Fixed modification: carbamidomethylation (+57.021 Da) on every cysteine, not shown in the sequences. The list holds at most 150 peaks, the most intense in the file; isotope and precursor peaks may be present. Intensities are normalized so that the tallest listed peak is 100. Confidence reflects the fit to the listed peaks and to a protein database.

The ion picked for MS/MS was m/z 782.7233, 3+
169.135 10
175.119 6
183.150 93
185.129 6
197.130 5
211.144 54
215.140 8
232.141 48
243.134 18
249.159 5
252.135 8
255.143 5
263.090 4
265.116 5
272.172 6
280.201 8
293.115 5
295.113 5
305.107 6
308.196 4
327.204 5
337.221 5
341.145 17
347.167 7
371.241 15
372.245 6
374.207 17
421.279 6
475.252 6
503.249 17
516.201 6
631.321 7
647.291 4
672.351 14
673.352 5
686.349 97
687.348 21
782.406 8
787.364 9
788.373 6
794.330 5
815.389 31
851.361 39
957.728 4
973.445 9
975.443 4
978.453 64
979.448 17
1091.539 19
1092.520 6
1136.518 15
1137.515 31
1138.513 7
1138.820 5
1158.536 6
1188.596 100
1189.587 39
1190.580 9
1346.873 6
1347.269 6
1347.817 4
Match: IEEQFM[Oxidation]GPPIPLYEPLEDGR (firm, 99%)
Modified residues: oxidation on M6 | Backbone bonds with an ion: 11 of 19 | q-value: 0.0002 | Neutral mass: 2345.148 Da | Residues the ladder does not order: I1-E2, E3-M6, P8-I10, P15-E17
Peak assignments: 175.119 (y1 +R); 232.141 (y2 +G); 347.167 (y3 +D); 686.349 (y6 +PLE); 815.389 (y7 +E); 978.453 (y8 +Y); 1091.539 (y9 +L); 1188.596 (y10 +P); 243.134 (b2 +IE); 794.330 (b6); 851.361 (b7 +G); 1158.536 (b10 +PPI); 787.364 (b7-CH4SO); 215.140 (a2); 183.150 (internal PI-CO); 211.144 (internal PI); 252.135 (internal GPP); 265.116 (internal YE-CO); 293.115 (internal YE); 295.113 (internal FM[Oxidation]); 308.196 (internal PPI); 374.207 (internal PLY); 421.279 (internal PIPL); 503.249 (internal PLYE); 687.348 (y6 13C); 788.373 (b7-CH4SO 13C); 979.448 (y8 13C)

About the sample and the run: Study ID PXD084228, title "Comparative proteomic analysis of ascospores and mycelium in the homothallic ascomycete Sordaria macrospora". Taxon: Sordaria macrospora. Recorded for this sample: genotype: wild type; medium: SWG medium. The protease here was trypsin. Fragmentation: HCD; instrument: Q Exactive HF.